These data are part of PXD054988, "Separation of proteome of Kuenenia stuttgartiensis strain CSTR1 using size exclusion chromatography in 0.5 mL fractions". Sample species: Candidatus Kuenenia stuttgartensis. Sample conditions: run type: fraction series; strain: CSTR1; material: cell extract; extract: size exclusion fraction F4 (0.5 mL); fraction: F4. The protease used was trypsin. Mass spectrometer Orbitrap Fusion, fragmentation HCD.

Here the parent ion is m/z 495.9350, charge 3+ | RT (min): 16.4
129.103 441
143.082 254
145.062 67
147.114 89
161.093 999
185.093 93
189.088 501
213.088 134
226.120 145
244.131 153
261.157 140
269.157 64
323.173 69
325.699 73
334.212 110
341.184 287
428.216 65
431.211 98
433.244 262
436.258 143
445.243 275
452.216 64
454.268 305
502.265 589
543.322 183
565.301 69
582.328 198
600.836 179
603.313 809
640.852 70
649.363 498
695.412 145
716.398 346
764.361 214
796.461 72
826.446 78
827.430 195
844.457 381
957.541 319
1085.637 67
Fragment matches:
mz,ion
147.114,y1
261.157,y2
445.243,y4
502.265,y5
603.313,y6
716.398,y7
844.457,y8
957.541,y9
1085.637,y10
543.322,y10++
600.836,y11++
649.363,y12++
189.088,b2
129.103,y1-H2O
244.131,y2-NH3
428.216,y4-NH3
826.446,y8-H2O
827.430,y8-NH3
640.852,y12-NH3++
433.244,b8-H2O++
161.093,a2
185.093,SP internal
213.088,PD internal
341.184,PDK internal
454.268,PDKI internal
582.328,PDKIQ internal
695.412,PDKIQI internal
Suggested sequence: TSPDKIQITGPSNK, 99%
Calculated mass: 1484.7835 Da
Precursor error: -0.2 ppm
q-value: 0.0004
Neutral mass: 1484.783 Da